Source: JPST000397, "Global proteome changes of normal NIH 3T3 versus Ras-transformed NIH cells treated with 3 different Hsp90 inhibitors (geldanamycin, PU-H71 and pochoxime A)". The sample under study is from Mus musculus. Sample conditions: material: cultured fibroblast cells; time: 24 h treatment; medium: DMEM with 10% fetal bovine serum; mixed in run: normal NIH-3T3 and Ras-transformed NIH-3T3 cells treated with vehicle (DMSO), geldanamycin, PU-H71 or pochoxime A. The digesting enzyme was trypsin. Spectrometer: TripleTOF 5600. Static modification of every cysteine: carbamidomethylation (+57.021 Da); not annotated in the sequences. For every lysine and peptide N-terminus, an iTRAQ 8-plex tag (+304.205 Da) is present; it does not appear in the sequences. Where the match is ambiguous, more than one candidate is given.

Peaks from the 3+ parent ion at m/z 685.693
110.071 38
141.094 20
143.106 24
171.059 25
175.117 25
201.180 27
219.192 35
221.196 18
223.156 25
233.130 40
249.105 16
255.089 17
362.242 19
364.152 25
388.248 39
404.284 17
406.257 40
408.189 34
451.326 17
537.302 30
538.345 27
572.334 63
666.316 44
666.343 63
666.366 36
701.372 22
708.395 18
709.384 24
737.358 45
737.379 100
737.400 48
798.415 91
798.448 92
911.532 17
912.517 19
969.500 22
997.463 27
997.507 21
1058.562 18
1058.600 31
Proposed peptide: TMEAPYFLPEHIFR (99%)
Matched intensity: 44%; Bonds covered: 9 of 13; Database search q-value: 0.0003; From protein: Protein EFR3 homolog A (Efr3a, Q8BG67); Position in protein: 627-640; Protein's organism: Mus musculus; Measured neutral mass: 2054.057 Da; Order taken from the database: P5-Y6, F7-L8, H11-F13
Fragment assignments: imm H = 110.071 | y1 = 175.117 | b1 = 406.257 | internal PYF = 408.189 | b2 = 537.302 | y4 = 572.334 | b3 = 666.343 | y5 = 701.372 | a4 = 709.384 | b4 = 737.379 | y6 = 798.415 | a6 = 969.500 | b6 = 997.507 | y8 = 1058.562